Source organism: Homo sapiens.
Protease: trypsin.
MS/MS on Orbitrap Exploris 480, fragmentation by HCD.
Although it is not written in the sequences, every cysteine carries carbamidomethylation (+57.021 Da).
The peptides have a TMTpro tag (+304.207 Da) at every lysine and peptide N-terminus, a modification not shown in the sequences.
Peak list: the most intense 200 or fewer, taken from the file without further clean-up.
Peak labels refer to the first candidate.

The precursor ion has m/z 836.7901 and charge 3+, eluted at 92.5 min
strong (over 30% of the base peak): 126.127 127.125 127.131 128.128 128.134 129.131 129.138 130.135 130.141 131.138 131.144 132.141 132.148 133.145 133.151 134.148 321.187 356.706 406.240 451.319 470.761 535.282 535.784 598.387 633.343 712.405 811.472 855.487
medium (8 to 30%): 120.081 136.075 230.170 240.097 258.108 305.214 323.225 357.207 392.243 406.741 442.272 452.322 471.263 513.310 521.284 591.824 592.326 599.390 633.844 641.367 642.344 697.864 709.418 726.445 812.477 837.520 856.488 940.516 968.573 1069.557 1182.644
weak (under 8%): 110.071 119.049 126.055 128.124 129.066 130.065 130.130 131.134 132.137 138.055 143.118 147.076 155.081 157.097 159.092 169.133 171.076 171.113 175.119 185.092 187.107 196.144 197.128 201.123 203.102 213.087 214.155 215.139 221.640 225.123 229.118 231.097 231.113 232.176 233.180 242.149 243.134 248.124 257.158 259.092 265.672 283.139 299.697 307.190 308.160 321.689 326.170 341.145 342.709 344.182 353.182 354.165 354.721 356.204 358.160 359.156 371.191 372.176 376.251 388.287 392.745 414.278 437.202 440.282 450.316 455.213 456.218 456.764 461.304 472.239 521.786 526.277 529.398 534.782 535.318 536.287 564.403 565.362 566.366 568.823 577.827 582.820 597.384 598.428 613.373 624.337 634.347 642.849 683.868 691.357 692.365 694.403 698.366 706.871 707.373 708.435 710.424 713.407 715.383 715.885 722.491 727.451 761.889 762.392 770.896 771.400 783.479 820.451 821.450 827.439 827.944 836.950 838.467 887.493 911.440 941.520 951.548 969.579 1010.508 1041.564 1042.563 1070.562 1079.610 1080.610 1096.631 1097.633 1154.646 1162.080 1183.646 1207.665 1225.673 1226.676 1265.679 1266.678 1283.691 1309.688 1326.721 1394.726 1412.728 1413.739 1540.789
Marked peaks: y(1) 451.32; y(2) 598.39; y(2)++ 299.70; y(3) 726.45; y(4) 855.49; y(5) 968.57; y(6) 1096.63; y(7) 1225.67; y(8) 1326.72; b(1) 442.27; b(1)++ 221.64; b(2) 513.31; b(2)++ 257.16; b(3) 641.37; b(3)++ 321.19; b(4) 712.41; b(4)++ 356.71; b(5) 811.47; b(5)++ 406.24; b(6) 940.52; b(6)++ 470.76; b(7) 1069.56; b(7)++ 535.28; b(8) 1182.64; b(8)++ 591.82; b(9) 1283.69; b(9)++ 642.34; b(10) 1412.73; b(10)++ 706.87; b(11) 1540.79; b(11)++ 770.90; b(12)++ 827.44; y(3)-H2O 708.44; y(3)-NH3 709.42; y(4)-NH3 838.47; y(5)-NH3 951.55; y(6)-NH3 1079.61; y(7)-H2O 1207.67; y(8)-NH3 1309.69; b(3)-NH3 624.34; b(7)-H2O++ 526.28; b(8)-H2O++ 582.82; b(9)-H2O 1265.68; b(9)-H2O++ 633.34; b(10)-H2O 1394.73; b(10)-H2O++ 697.86; b(11)-H2O++ 761.89; a(1) 414.28; a(3) 613.37; a(5) 783.48; a(7) 1041.56; a(8) 1154.65; internal AV-CO 143.12; internal AV 171.11; internal LT-H2O 197.13; internal VE-CO 201.12; internal TE-CO 203.10; internal TE-H2O 213.09; internal QL-CO 214.16; internal LT 215.14; internal EL-H2O 225.12; internal VE 229.12; internal TE 231.10; internal EQ-H2O 240.10; internal QL 242.15; internal EL 243.13; internal EQ 258.11; internal EE 259.09; internal ELT-H2O 326.17; internal TEQ-H2O 341.15; internal ELT 344.18; internal EQL-H2O 353.18; internal EEL-H2O 354.17; internal VEE 358.16; internal TEQ 359.16; internal EQL 371.19; internal EEL 372.18; internal LTEQ 472.24; imm(H) 110.07; imm(F) 120.08; cleaved tag 305.21; reporter 126.13; reporter 127.13; reporter 127.13; reporter 128.12; reporter 128.13; reporter 128.13; reporter 129.13; reporter 129.14; reporter 130.13; reporter 130.14; reporter 130.14; reporter 131.13; reporter 131.14; reporter 131.14; reporter 132.14; reporter 132.14; reporter 132.15; reporter 133.15; reporter 133.15; reporter 134.15; b(3)++ iso1 321.69; b(4)++ iso1 357.21; b(5)++ iso1 406.74; y(1) iso1 452.32; b(6)++ iso1 471.26; b(7)++ iso1 535.78; b(7)++ iso2 536.29; b(8)++ iso1 592.33; y(2) iso1 599.39; b(9)-H2O++ iso1 633.84; b(9)-H2O++ iso2 634.35; b(9)++ iso1 642.85; b(10)-H2O++ iso1 698.37; b(10)++ iso1 707.37; y(3)-NH3 iso1 710.42; b(4) iso1 713.41; y(3) iso1 727.45; b(11)-H2O++ iso1 762.39; b(11)++ iso1 771.40; b(5) iso1 812.48; b(12)++ iso1 827.94; y(4) iso1 856.49; b(6) iso1 941.52; y(5) iso1 969.58; a(7) iso1 1042.56; b(7) iso1 1070.56; y(6)-NH3 iso1 1080.61; y(6) iso1 1097.63; b(8) iso1 1183.65; y(7) iso1 1226.68; b(9)-H2O iso1 1266.68; b(10) iso1 1413.74
ID: HAQAVEELTEQLEQFK, 0.99
Chemical formula: C99[13C]14H180N24[15N]4O35 | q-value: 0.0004 | Protein match: Myosin-11 (MYH11, P35749) | Protein positions: 1201-1216 | Species: Homo sapiens | Order taken from the database: none